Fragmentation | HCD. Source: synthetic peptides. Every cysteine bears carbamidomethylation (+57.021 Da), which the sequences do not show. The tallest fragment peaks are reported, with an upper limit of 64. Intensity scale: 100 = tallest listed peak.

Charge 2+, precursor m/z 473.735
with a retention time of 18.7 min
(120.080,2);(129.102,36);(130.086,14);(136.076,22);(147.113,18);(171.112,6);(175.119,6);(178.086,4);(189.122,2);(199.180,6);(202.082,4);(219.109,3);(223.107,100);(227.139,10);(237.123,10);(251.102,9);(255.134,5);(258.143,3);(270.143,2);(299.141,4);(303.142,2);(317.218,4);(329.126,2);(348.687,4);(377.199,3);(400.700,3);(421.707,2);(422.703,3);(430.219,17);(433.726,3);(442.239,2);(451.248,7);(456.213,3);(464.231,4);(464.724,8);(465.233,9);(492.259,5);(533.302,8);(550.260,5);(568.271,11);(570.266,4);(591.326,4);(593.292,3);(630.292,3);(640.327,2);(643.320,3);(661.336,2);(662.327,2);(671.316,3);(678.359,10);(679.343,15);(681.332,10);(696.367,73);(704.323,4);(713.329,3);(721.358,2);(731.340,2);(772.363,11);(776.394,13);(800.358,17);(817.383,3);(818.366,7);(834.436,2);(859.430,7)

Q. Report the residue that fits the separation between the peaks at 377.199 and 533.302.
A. The interval measures 156.103 and matches arginine (R), residue mass 156.101.

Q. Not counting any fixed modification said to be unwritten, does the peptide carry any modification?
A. None to report.

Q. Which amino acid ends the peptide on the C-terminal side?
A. Residue: lysine (K).

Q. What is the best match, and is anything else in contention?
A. SYYRTEK
How sure: 0.99
Close rivals: none in contention

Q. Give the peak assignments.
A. 129.102 y1-H2O, 130.086 y1-NH3, 136.076 imm. Y, 147.113 y1, 223.107 a2, 251.102 b2, 258.143 y2-H2O, 348.687 y5++, 377.199 y3, 421.707 y6-NH3++, 430.219 y6++, 464.724 parent-H2O++, 533.302 y4, 550.260 internal YRTE, 570.266 b4, 643.320 a5, 671.316 b5, 678.359 y5-H2O, 679.343 y5-NH3, 696.367 y5, 772.363 a6, 800.358 b6, 859.430 y6

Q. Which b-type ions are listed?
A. b2, b4, b5 and b6.

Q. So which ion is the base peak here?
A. The ion a2 gives the peak at m/z 223.107; it corresponds to the first 2 residues (SY), charge 1+, minus CO.